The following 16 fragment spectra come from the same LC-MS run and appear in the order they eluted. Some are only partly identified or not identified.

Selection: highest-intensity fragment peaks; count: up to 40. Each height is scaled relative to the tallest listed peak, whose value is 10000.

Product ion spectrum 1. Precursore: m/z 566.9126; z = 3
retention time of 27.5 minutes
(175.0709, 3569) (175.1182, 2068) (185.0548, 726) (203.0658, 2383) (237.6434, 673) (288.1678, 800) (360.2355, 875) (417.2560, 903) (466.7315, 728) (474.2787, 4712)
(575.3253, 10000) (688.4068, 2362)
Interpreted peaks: y1 = 175.1182 | y3 = 360.2355 | y4 = 417.2560 | y5 = 474.2787 | y5²⁺ = 237.6434 | y6 = 575.3253 | y6²⁺ = 288.1678 | y7 = 688.4068 | b2 = 203.0658 | b2-H2O = 185.0548 | a2 = 175.0709
Proposed peptides: {"DSSDNEDM(ox)TITGGGKR": "90%"}
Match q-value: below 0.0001

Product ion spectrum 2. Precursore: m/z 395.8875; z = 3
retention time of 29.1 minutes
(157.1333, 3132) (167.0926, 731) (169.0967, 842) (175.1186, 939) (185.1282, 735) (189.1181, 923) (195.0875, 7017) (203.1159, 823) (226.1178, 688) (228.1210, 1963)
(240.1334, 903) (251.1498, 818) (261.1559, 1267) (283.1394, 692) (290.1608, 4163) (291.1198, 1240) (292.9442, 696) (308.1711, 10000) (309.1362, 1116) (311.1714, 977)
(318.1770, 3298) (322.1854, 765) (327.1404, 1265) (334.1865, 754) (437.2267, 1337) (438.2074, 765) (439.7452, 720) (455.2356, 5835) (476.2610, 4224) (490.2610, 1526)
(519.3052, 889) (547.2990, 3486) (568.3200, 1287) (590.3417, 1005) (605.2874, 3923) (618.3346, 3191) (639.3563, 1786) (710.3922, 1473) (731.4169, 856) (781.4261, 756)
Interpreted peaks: y2 = 261.1559 | y3 = 318.1770 | y4 = 455.2356 | y4²⁺ = 228.1210 | y5 = 568.3200 | y6 = 639.3563 | y7 = 710.3922 | y8 = 781.4261 | y9²⁺ = 439.7452 | b2 = 195.0875 | b3 = 308.1711 | b4²⁺ = 203.1159 | b5 = 476.2610 | b6 = 547.2990 | b7 = 618.3346 | b8 = 731.4169 | y4-H2O = 437.2267 | y4-NH3 = 438.2074 | b3-H2O = 290.1608 | a2 = 167.0926 | a6 = 519.3052 | a7 = 590.3417 | int. AI-CO = 157.1333 | int. PA = 169.0967 | int. AI = 185.1282 | int. PAA = 240.1334 | int. IH = 251.1498 | int. PAAA = 311.1714 | int. AIH = 322.1854
Proposed peptides: {"HGLPAAAIHGNK": "99%"}
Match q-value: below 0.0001

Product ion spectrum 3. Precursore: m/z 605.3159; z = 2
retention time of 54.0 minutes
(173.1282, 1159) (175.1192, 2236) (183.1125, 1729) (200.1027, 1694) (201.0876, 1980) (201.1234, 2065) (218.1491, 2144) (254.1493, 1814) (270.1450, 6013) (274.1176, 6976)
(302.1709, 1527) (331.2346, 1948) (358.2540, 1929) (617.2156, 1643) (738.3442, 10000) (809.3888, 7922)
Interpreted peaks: y1 = 175.1192 | y7 = 738.3442 | y8 = 809.3888 | b2 = 201.1234 | b2-H2O = 183.1125 | b3-H2O = 270.1450 | a2 = 173.1282 | int. TSL = 302.1709
Proposed peptides: {"VTSLAGSAYQGR": "90%"}
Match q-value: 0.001

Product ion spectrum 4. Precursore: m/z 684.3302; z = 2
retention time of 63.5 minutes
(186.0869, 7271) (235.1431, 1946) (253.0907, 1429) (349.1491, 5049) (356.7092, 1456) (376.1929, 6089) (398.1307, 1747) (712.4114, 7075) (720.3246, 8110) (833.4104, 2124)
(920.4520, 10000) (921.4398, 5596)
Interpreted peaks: y4 = 376.1929 | y8 = 720.3246 | y9 = 833.4104 | b2 = 186.0869 | b3 = 349.1491
Proposed peptides: {"GQYVSIAASDGSGR": "90%"}
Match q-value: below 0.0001

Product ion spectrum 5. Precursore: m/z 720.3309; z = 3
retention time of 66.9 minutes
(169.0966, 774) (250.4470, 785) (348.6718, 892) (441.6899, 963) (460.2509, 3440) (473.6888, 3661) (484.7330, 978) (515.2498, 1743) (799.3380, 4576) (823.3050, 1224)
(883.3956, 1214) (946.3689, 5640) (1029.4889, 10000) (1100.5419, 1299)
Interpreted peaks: y4 = 460.2509 | y9 = 1029.4889 | y9²⁺ = 515.2498 | y10 = 1100.5419 | b7 = 799.3380 | b8 = 946.3689 | b8²⁺ = 473.6888 | int. AP = 169.0966
Proposed peptides: {"DGVHFDQM(ox)IAPDNKDGQQK": "90%"}
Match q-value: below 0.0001

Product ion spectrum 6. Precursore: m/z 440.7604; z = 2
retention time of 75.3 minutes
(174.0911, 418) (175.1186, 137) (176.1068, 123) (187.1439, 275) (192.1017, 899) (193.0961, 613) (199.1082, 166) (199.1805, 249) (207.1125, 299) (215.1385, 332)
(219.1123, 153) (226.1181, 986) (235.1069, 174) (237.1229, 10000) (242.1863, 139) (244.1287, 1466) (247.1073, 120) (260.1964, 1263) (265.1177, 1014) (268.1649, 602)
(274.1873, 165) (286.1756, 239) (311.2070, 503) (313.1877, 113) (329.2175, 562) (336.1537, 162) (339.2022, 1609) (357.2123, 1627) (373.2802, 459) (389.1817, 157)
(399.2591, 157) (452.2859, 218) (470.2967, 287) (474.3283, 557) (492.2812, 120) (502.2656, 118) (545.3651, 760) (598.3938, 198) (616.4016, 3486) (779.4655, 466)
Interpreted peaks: y2 = 260.1964 | y3 = 373.2802 | y4 = 474.3283 | y5 = 545.3651 | y6 = 616.4016 | y7 = 779.4655 | b2 = 265.1177 | b3 = 336.1537 | y2-H2O = 242.1863 | y6-H2O = 598.3938 | b2-H2O = 247.1073 | b4-H2O = 389.1817 | a2 = 237.1229 | int. TL-CO = 187.1439 | int. YA-CO = 207.1125 | int. TL = 215.1385 | int. AAT-H2O = 226.1181 | int. YA = 235.1069 | int. AAT = 244.1287 | int. ATL-H2O = 268.1649 | int. ATL = 286.1756 | int. AATL = 357.2123 | int. ATLI = 399.2591
Proposed peptides: {"TYAATLIK": "99%"}
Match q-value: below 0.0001

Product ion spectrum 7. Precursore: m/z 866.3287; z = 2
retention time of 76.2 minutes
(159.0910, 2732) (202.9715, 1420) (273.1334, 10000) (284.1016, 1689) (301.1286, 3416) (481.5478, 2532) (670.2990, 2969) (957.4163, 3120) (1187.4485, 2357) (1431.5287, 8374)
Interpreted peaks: y5 = 670.2990 | y8 = 957.4163 | y10 = 1187.4485 | y12 = 1431.5287 | b2 = 301.1286 | b2-NH3 = 284.1016 | a2 = 273.1334 | Imm-W = 159.0910
Proposed peptides: {"NWDEDDGTEYC(cam)TAR": "90%"}
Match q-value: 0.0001

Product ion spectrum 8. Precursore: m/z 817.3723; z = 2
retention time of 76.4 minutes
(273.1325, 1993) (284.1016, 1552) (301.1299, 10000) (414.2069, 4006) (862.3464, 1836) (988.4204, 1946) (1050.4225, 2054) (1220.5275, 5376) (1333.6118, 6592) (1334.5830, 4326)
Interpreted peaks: y7 = 862.3464 | y9 = 1050.4225 | y11 = 1220.5275 | y12 = 1333.6118 | b2 = 301.1299 | b3 = 414.2069 | a2 = 273.1325
Proposed peptides: {"YHLGLSTPNSDNC(cam)R": "90%"}
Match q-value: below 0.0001

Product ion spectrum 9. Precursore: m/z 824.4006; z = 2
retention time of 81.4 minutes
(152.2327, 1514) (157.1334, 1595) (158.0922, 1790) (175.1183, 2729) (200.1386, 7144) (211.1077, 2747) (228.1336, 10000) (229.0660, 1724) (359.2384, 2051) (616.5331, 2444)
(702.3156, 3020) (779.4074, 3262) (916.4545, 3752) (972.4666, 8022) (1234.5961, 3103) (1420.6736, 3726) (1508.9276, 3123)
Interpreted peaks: y1 = 175.1183 | y3 = 359.2384 | y6 = 779.4074 | y7 = 916.4545 | y11 = 1420.6736 | b2 = 228.1336 | y1-NH3 = 158.0922 | y11-NH3²⁺ = 702.3156 | b2-NH3 = 211.1077 | a2 = 200.1386
Proposed peptides: {"VQQDNFHQYELAR": "90%"}
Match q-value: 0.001

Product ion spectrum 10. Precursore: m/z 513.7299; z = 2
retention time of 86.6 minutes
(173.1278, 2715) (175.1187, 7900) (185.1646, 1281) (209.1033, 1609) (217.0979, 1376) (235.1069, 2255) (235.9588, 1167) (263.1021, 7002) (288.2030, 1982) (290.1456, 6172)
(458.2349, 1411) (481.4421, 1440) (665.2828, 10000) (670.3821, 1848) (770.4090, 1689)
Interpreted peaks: y1 = 175.1187 | y2 = 290.1456 | y5 = 665.2828 | b2 = 263.1021 | a2 = 235.1069
Proposed peptides: {"FDVPYDDR": "99%"}
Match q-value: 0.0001

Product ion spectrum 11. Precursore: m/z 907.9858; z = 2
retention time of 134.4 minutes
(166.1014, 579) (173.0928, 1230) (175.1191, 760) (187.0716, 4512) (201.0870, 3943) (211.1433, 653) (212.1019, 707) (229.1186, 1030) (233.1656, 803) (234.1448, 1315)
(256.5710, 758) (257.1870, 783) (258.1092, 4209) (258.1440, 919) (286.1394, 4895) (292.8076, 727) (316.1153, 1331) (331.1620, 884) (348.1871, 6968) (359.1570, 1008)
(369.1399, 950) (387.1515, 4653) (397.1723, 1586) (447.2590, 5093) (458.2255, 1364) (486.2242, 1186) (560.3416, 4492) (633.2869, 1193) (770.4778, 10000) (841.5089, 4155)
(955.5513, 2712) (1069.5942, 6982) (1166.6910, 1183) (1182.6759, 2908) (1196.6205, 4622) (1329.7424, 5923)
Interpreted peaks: y2 = 234.1448 | y3 = 348.1871 | y4 = 447.2590 | y5 = 560.3416 | y7 = 770.4778 | y8 = 841.5089 | y9 = 955.5513 | y10 = 1069.5942 | y11 = 1182.6759 | y12 = 1329.7424 | b2 = 201.0870 | b3 = 258.1092 | b4 = 387.1515 | b5 = 486.2242 | b6 = 633.2869 | y3-NH3 = 331.1620 | b4-H2O = 369.1399 | a2 = 173.0928 | a4 = 359.1570 | a5 = 458.2255 | int. EG = 187.0716 | int. PI = 211.1433 | int. EV = 229.1186 | int. GEV = 286.1394 | int. EGE = 316.1153
Proposed peptides: {"AEGEVFINNAPILVNSK": "99%"}
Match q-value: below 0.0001

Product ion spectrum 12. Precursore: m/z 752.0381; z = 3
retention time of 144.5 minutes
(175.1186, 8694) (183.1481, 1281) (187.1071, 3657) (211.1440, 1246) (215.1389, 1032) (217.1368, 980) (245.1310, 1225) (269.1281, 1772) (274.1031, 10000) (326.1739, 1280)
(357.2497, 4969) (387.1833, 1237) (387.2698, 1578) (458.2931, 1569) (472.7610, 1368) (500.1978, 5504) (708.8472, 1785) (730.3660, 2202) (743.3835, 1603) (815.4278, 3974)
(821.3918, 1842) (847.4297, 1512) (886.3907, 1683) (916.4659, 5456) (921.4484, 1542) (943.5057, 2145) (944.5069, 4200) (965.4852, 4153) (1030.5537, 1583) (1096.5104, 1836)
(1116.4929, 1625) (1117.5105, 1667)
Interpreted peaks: y3 = 357.2497 | y4 = 458.2931 | y7 = 815.4278 | y8 = 916.4659 | b3 = 274.1031 | b4 = 387.1833 | b9 = 886.3907 | b11 = 1096.5104 | int. PTADD = 500.1978
Proposed peptides: {"TGDLPTADDPLELTNENTPLK": "90%"}
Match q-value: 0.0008

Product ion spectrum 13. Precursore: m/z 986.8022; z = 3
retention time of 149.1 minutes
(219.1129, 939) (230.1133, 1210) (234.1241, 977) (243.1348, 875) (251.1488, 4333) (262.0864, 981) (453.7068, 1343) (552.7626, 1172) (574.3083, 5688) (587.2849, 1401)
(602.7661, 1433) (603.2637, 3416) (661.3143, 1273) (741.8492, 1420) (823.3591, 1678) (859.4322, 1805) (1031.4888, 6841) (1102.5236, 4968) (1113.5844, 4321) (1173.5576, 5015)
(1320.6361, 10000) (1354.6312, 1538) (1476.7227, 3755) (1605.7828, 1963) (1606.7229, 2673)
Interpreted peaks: y4 = 574.3083 | y7 = 859.4322 | y9 = 1031.4888 | y10 = 1102.5236 | y11 = 1173.5576 | y11²⁺ = 587.2849 | y12 = 1320.6361 | y14 = 1476.7227 | y15 = 1605.7828 | y27²⁺ = 1354.6312 | b2 = 251.1488 | b9 = 823.3591 | b15²⁺ = 741.8492 | b10-H2O²⁺ = 453.7068 | int. FA = 219.1129 | int. TQ = 230.1133 | int. IE = 243.1348
Proposed peptides: {"IHGGSEGNATQTSIEGVFAAGDVADHVYR": "90%"}
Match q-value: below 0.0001

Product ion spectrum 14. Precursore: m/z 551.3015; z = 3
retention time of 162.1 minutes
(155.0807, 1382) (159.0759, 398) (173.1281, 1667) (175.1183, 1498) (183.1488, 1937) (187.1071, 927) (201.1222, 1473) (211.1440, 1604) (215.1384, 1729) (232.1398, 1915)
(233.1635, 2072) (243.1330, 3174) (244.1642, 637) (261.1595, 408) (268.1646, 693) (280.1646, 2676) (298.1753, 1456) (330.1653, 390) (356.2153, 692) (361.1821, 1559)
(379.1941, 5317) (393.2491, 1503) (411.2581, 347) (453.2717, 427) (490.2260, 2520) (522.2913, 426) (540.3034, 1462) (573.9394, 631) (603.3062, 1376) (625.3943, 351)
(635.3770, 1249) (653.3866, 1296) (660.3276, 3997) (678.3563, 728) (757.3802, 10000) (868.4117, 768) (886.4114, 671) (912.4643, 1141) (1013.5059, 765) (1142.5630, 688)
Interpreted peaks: y1 = 175.1183 | y2 = 232.1398 | y3 = 361.1821 | y4 = 490.2260 | y5 = 603.3062 | y6 = 660.3276 | y7 = 757.3802 | y7²⁺ = 379.1941 | b2 = 243.1330 | b3 = 356.2153 | b4 = 453.2717 | b6 = 653.3866 | y8-H2O = 868.4117 | b6-H2O = 635.3770 | a2 = 215.1384 | int. PG = 155.0807 | int. LS-CO = 173.1281 | int. LP-CO = 183.1488 | int. LS = 201.1222 | int. LP = 211.1440 | int. PGL = 268.1646 | int. PLS-H2O = 280.1646 | int. PLS = 298.1753 | int. SLE = 330.1653 | int. LPLS = 411.2581 | int. PLSLE = 540.3034
Proposed peptides: {"IELPLSLEPGLEEGR": "98%"}
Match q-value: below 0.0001

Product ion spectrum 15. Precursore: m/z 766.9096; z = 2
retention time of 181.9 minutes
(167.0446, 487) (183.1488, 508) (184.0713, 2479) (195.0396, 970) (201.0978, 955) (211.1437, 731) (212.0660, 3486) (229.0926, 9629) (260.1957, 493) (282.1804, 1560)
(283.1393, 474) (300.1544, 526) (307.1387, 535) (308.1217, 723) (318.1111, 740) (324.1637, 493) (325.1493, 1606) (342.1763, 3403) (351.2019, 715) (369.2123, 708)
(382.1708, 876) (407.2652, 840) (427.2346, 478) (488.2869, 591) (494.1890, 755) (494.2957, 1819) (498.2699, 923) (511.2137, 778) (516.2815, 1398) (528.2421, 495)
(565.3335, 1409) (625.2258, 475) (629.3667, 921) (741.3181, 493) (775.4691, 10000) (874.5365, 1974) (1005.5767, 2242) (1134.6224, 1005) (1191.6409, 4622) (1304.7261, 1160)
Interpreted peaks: y2 = 260.1957 | y3 = 407.2652 | y4 = 494.2957 | y5 = 565.3335 | y7 = 775.4691 | y8 = 874.5365 | y9 = 1005.5767 | y10 = 1134.6224 | y11 = 1191.6409 | y12 = 1304.7261 | b2 = 229.0926 | b3 = 342.1763 | b5 = 528.2421 | b2-NH3 = 212.0660 | b3-H2O = 324.1637 | b3-NH3 = 325.1493 | b4-NH3 = 382.1708 | b5-NH3 = 511.2137 | b7-NH3 = 741.3181 | a2 = 201.0978 | int. PL-CO = 183.1488 | int. PL = 211.1437 | int. PLA = 282.1804 | int. LGE = 300.1544 | int. GEM = 318.1111 | int. PLAS = 369.2123 | int. PLASF = 516.2815 | int. PLASFI = 629.3667
Proposed peptides: {"NNLGEMVPLASFIK": "99%"}
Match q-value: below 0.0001

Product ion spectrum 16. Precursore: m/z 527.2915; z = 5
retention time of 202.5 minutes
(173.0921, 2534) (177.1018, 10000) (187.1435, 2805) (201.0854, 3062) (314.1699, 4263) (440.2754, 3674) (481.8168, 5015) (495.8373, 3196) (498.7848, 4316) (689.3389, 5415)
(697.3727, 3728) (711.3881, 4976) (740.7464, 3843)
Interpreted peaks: y3 = 440.2754 | y6 = 711.3881 | y9²⁺ = 498.7848 | b3 = 314.1699
Proposed peptides: {"IEALELQNLLEVAEATAIAAEHRK": "60%"}

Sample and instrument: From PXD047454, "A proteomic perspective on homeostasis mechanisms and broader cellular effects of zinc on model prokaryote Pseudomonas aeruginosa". The sample originates from Pseudomonas aeruginosa PAO1. Sample conditions: material: cells; medium: M9 minimal medium; time: 16 h (mid-log phase). The digest was prepared with trypsin. Mass spectrometer: Q Exactive.